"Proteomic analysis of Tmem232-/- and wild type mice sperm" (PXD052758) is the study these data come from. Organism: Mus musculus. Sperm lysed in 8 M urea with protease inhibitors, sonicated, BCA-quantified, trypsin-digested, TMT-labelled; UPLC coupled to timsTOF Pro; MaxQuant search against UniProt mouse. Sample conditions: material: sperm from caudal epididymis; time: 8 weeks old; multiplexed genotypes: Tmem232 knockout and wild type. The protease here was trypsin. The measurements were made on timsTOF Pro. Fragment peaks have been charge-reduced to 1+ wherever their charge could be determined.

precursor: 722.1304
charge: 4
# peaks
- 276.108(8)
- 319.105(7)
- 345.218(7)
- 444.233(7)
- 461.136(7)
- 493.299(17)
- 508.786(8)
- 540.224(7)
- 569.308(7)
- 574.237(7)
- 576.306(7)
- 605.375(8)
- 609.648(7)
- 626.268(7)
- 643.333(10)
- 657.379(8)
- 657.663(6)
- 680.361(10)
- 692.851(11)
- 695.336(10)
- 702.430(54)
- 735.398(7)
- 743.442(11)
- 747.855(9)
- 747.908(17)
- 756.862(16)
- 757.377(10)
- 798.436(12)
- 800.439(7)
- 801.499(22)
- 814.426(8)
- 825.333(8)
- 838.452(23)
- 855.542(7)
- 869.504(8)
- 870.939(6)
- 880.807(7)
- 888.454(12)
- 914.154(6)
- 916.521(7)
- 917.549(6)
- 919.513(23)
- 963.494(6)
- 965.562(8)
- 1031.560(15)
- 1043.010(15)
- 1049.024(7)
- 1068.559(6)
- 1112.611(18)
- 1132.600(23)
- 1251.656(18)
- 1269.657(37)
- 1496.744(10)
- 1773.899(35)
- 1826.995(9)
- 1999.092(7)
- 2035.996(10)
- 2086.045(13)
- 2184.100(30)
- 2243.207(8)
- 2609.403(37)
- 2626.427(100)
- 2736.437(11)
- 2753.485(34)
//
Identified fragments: 2626.43: y22; 702.43: y6; 2609.40: y22-NH3; 2184.10: b18; 838.45: y21+++; 801.50: y7; 1112.61: y19-H2O++; 1251.66: y11-NH3; 1043.01: b17++; 888.45: b7; 2736.44: y23-H2O; 605.38: y5; 916.52: y8; 345.22: y3
Leading candidate: MQLDRPFLIFIQDHTNDVPLFLGR - 90%
Mods: none; Calculated monoisotopic mass: 2884.5058 Da; Error: -4.6 ppm; Explained intensity: 40%; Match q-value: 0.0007; Precursor neutral mass: 2884.492 Da; Residues the ladder does not order: M1-Q2, D4-F7, L8-N16, L20-F21, L22-R24